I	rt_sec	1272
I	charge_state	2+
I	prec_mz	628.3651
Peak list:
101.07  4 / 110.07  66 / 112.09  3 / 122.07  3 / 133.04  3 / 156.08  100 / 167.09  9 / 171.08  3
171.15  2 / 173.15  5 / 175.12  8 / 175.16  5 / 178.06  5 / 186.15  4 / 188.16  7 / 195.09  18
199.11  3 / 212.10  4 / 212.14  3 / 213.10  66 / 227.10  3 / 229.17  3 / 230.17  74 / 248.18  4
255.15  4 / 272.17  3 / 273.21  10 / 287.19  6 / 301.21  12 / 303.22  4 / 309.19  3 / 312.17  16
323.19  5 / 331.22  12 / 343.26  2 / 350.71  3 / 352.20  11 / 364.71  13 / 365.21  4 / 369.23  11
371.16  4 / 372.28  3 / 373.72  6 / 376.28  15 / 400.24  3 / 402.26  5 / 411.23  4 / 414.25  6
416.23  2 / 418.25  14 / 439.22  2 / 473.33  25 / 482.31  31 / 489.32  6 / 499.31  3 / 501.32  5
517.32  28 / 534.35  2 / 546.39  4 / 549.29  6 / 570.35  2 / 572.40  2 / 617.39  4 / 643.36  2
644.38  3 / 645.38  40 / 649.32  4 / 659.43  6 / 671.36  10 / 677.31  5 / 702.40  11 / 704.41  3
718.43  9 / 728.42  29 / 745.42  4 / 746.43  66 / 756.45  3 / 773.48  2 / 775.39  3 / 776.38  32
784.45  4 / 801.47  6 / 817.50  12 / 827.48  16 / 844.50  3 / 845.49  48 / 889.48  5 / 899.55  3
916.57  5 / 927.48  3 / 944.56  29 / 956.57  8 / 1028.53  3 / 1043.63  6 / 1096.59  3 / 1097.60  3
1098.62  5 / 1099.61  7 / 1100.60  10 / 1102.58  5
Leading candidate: (+229.16)-TSVQTVVVGH
Posterior probability: 0.99
Mods: a TMT 6/10/11-plex tag on the N-terminus | Error: +1.7 ppm | Backbone bonds with an ion: 9 of 9 | Protein: Basement membrane-specific heparan sulfate proteoglycan core protein (HSPG2, P98160) | Observed mass: 1254.716 Da | Order not fixed by the main ion series: none
Fragment ions:
y1: 156.08
whole tag: 230.17
b5: 746.43
immonium H: 110.07
y2: 213.10
b6: 845.49
b4: 645.38
b5-H2O: 728.42
b7: 944.56
b3: 517.32
y2-H2O: 195.09
y3: 312.17
b6-H2O: 827.48
b2: 418.25
a6: 817.50
b1: 331.22
a5: 718.43
b8: 1043.63
a3: 489.32
a7: 916.57
y4: 411.23
a4: 617.39
a1: 303.22
immonium Q: 101.07
b3-H2O: 499.31
b2-H2O: 400.24

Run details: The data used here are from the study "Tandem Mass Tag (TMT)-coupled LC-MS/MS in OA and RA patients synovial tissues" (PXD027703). This sample is of Homo sapiens origin. Experimental condition: run type: fraction series; material: synovial tissue; mixed groups: rheumatoid arthritis pools and osteoarthritis pools; extract: high pH reversed-phase peptide fraction. Peptides were produced with trypsin as the protease. How were the spectra acquired? On Q Exactive, using HCD.